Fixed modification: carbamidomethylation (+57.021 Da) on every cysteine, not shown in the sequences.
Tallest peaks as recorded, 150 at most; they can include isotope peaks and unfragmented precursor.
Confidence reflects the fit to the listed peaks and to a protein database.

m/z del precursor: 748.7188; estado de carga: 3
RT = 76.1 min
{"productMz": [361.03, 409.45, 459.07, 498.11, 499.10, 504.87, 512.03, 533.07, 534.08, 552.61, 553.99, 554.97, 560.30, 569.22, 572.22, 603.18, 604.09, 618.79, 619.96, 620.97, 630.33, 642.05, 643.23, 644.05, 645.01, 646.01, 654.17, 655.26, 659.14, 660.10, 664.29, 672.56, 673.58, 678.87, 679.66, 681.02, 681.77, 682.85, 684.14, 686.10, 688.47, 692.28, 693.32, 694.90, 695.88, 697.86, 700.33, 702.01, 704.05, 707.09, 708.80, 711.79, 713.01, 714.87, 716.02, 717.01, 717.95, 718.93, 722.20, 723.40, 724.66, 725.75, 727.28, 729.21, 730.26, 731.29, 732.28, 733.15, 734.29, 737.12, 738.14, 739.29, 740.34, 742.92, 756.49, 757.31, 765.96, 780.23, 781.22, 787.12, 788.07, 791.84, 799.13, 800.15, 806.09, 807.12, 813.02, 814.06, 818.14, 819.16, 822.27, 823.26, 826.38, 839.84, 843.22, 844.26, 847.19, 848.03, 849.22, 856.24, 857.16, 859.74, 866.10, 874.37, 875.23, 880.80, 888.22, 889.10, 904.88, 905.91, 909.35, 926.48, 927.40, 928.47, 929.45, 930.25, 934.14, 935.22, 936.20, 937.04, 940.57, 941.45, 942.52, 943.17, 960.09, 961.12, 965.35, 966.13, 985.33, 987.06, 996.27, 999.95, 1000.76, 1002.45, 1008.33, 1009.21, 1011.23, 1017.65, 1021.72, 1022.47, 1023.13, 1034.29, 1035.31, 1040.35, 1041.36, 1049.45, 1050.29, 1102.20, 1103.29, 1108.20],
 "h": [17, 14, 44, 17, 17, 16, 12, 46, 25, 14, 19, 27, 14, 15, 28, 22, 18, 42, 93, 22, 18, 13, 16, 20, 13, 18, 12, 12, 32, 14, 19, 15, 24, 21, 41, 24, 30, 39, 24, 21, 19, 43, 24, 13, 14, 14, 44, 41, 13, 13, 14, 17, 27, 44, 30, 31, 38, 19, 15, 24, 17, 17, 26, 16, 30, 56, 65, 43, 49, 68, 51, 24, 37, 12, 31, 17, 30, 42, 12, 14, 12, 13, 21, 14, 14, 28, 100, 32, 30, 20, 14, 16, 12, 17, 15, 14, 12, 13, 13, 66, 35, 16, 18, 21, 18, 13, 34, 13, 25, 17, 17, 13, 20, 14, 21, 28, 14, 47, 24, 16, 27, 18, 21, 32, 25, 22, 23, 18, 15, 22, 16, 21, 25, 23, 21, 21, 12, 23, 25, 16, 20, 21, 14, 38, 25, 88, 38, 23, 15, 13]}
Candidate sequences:
1. KIPYETYLVEQFLSN[Deamidated]GDVK: medium, 80%
Matched peaks:
361.03 → y3
504.87 → y9 2+ or b8 2+
533.07 → y5
569.22 → y10 2+
618.79 → y11 2+ or b10 2+
619.96 → y6
620.97 → y6 M+1
682.85 → b11 2+
732.28 → b6
756.49 → b12 2+ or y13 2+
813.02 → b13 2+
856.24 → b14 2+
942.52 → b16 2+
999.95 → b17 2+
1008.33 → y9 or b8
1049.45 → b18 2+

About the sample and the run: Cleaved with trypsin. Note that fragmentation was by CID. Expect fragment mass errors of up to 0.5 m/z.